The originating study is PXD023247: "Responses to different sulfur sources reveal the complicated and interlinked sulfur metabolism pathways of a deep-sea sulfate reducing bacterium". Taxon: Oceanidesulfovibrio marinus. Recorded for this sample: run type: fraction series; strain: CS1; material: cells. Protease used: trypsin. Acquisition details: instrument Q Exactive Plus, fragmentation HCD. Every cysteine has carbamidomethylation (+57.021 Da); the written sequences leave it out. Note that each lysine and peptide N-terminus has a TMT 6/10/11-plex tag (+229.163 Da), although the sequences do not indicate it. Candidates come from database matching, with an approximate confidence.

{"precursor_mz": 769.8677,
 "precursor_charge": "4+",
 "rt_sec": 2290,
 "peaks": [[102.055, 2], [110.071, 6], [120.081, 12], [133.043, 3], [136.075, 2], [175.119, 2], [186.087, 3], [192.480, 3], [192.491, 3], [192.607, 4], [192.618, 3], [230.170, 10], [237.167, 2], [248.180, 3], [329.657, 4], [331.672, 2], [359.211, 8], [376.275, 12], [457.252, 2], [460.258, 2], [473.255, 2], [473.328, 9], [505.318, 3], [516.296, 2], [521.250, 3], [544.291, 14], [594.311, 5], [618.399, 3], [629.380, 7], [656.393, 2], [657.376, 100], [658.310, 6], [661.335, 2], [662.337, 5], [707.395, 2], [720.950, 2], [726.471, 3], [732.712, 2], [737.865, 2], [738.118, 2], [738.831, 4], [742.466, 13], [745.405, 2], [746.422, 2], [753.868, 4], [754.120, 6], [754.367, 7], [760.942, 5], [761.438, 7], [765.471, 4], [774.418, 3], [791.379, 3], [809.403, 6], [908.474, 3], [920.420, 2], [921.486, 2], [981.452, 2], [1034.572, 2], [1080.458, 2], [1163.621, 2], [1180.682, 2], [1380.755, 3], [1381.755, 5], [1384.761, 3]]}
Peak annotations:
y1 175.119
y4 521.250
y5 658.310
y5^2+ 329.657
b4 662.337
b5 809.403
b6 908.474
b16^2+ 981.452
y4-CH4SO 457.252
y5-CH4SO 594.311
y6-CH4SO 707.395
y6-NH3 754.367
b5-CH4SO 745.405
prec-CH4SO^4+ 753.868
E immonium 102.055
H immonium 110.071
F immonium 120.081
C(cam) immonium 133.043
whole tag 230.170
prec-CH4SO^4+ 13C 754.120
Sequence: LDGM[+15.9949]FVLGTSHADNEECALIHQAM[+15.9949]R (prob. 0.90)
Elemental formula: C126[13C]4H207N36[15N]O43S3; Explained intensity: 26%; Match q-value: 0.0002; Measured neutral mass: 3075.442 Da
Probably co-isolated: ETSNIFLEK, charge 2, m/z 769.94; its peaks: y1 376.275, b2 460.258, y2 505.318, y3 618.399, b4 661.335, y4 765.471, b5 774.418, b6 921.486, b7 1034.572, b8 1163.621, y8 1180.682